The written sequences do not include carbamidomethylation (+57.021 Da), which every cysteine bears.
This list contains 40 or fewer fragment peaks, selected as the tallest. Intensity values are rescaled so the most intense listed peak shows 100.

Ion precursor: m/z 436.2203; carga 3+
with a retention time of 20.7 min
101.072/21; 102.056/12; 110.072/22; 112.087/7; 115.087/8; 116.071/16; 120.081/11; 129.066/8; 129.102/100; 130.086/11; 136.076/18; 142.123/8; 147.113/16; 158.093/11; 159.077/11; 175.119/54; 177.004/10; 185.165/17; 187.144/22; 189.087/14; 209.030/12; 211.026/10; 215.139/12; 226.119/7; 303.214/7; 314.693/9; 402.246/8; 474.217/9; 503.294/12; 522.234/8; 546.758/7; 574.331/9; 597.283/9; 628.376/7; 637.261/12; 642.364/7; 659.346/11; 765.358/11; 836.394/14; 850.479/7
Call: ITGAQAKDEMSR
Posterior probability: 99%
Molecular formula: C52H91N17O20S
Error: +3.3 ppm
Matched intensity: 36%
Residues the ladder does not order: G3-Q5, E9-S11
Fragment annotation: immonium Q (101.072), immonium E (102.056), immonium R-NH3 (112.087), y_1-NH3 (158.093), y_1 (175.119), a_2 (187.144), b_2 (215.139), y_8-NH3++ (474.217), y_4 (522.234), y_10++ (546.758), y_11++ (597.283), y_5 (637.261), y_6 (765.358), y_7 (836.394)

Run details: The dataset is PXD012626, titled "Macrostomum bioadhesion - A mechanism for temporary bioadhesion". Species of origin: Macrostomum lignano. Sample conditions: strain: DV1. Protease: trypsin. Which instrument and fragmentation? Q Exactive and HCD.